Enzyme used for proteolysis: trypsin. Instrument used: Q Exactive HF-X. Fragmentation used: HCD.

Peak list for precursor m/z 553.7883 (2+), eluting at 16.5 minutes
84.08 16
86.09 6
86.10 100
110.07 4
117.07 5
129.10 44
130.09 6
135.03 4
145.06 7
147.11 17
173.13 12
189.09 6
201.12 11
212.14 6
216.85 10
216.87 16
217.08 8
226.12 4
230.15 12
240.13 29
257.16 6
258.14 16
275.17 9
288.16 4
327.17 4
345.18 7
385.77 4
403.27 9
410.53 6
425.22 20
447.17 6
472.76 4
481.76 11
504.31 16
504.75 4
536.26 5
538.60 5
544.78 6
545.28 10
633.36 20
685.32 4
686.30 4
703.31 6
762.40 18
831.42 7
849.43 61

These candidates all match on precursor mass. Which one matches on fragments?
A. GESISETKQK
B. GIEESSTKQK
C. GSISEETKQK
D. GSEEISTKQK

C, namely GSISEETKQK. b and y ions with a match: 5 for A, 4 for B, 12 for C and 6 for D.

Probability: 0.99
Peak annotations:
- 147.11: y1+
- 275.17: y2+
- 403.27: y3+
- 504.31: y4+
- 633.36: y5+
- 762.40: y6+
- 849.43: y7+
- 425.22: y7++
- 481.76: y8++
- 145.06: b2+
- 258.14: b3+
- 345.18: b4+
- 129.10: y1-H2O+
- 130.09: y1-NH3+
- 257.16: y2-H2O+
- 831.42: y7-H2O+
- 472.76: y8-H2O++
- 240.13: b3-H2O+
- 327.17: b4-H2O+
- 686.30: b7-H2O+
- 117.07: a2+
- 230.15: a3+
- 544.78: precursor-H2O++
- 545.28: precursor-NH3++
- 173.13: int(SI-CO)
- 189.09: int(SE-CO)
- 201.12: int(SI)
- 217.08: int(SE)
- 288.16: int(SIS)
- 447.17: int(SEET)
- 84.08: imm. K-NH3
- 86.10: imm. L/I